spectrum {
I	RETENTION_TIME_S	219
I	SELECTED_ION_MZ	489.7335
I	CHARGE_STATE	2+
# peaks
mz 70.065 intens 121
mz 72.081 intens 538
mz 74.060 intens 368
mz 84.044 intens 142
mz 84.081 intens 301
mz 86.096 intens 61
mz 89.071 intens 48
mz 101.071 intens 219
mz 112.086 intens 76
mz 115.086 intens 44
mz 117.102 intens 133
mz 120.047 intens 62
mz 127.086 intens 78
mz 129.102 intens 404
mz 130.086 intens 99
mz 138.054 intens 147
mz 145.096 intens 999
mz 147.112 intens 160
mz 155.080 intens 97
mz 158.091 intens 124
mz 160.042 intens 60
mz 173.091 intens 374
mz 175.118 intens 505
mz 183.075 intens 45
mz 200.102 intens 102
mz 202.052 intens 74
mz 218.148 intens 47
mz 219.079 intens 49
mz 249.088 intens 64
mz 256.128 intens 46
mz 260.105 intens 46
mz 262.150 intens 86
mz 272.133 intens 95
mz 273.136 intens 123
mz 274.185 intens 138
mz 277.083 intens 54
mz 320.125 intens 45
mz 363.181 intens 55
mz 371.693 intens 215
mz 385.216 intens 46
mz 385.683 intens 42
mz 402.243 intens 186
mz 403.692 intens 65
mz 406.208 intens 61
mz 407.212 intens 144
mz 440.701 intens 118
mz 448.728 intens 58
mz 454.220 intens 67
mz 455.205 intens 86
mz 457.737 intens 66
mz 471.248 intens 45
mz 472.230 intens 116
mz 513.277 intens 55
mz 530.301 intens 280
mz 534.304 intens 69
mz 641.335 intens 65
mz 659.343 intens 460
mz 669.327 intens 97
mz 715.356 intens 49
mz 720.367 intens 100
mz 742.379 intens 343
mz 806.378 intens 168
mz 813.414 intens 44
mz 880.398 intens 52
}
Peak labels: 175.118 (y1), 274.185 (y2), 402.243 (y3), 530.301 (y4), 659.343 (y5), 806.378 (y6), 403.692 (y6^2+), 173.091 (b2), 320.125 (b3), 158.091 (y1-NH3), 385.216 (y3-NH3), 513.277 (y4-NH3), 641.335 (y5-H2O), 742.379 (y6-CH4SO), 371.693 (y6-CH4SO^2+), 813.414 (y7-CH4SO), 155.080 (b2-H2O), 256.128 (b3-CH4SO), 74.060 (a1), 145.096 (a2), 457.737 (p-CH4SO^2+), 219.079 (internal AM[Oxidation]), 249.088 (internal M[Oxidation]E-CO), 277.083 (internal M[Oxidation]E), 72.081 (imm. V), 84.044 (imm. E-H2O), 101.071 (imm. Q), 112.086 (imm. R-NH3)
Proposed sequence: TAM[Oxidation]EQQVR
Probability: 0.99
Calculated mass: 977.4600 Da; Share of listed intensity explained: 63%; Backbone bonds with an ion: 6 of 7; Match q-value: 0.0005; Observed mass: 977.452 Da; Order not fixed by the main ion series: T1-A2

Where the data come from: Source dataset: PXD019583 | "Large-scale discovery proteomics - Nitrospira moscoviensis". Source organism: Nitrospira moscoviensis. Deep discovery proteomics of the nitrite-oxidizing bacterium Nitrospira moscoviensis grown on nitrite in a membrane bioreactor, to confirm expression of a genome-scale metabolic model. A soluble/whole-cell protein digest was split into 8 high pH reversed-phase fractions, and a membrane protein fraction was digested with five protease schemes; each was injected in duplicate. The sample: run type: fraction series; strain: M-1; genome: NZ_CP011801.1; material: cells; medium: NOB mineral salts medium with nitrite; setting: membrane bioreactor, steady state; extract: soluble protein fraction, high pH reversed-phase fractionated; fraction: high pH fraction 1. Digestion protease: trypsin. The spectra were recorded on Q Exactive.